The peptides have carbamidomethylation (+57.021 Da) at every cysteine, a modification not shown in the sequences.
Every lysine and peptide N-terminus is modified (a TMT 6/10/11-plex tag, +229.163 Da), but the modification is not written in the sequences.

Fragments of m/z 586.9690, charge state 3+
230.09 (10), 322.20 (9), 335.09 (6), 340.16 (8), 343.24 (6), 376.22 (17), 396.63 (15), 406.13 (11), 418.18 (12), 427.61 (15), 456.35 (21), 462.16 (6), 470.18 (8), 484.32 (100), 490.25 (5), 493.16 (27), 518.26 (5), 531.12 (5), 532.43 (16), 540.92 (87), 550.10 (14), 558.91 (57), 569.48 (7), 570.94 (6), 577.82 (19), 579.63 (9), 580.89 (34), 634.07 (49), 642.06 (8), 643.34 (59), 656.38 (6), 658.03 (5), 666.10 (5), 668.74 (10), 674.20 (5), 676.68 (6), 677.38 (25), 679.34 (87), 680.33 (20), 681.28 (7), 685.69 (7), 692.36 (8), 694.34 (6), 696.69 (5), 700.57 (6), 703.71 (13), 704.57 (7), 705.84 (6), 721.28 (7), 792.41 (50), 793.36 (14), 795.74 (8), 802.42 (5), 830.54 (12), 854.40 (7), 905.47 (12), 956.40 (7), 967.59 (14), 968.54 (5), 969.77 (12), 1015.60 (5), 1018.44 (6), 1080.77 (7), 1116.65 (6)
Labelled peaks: 335.09 y2, 406.13 y3, 493.16 y4, 679.34 y5, 340.16 y5++, 792.41 y6, 396.63 y6++, 905.47 y7, 1116.65 y9, 558.91 y9++, 418.18 b2, 643.34 b4, 322.20 b4++, 854.40 b6, 427.61 b6++, 967.59 b7, 484.32 b7++, 540.92 b8++, 634.07 b9++, 677.38 b10++, 580.89 p-H2O+++, 680.33 y5 13C, 793.36 y6 13C, 968.54 b7 13C
Candidate sequences:
1) GMPQPNIIWSACR - 99%
Mods: only the fixed ones | Theoretical neutral mass: 1757.8908 Da | Precursor error: -3.2 ppm | Backbone bonds with an ion: 8 of 12 | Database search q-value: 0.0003 | Order not shown by the fragments: G1-M2, P3-Q4, P5-N6, C12-R13

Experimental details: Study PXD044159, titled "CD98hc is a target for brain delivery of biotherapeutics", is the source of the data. The sample was sourced from Homo sapiens. The protease here was trypsin. Setup: Orbitrap Fusion, CID. MS2 resolution: low (0.5 m/z tolerance).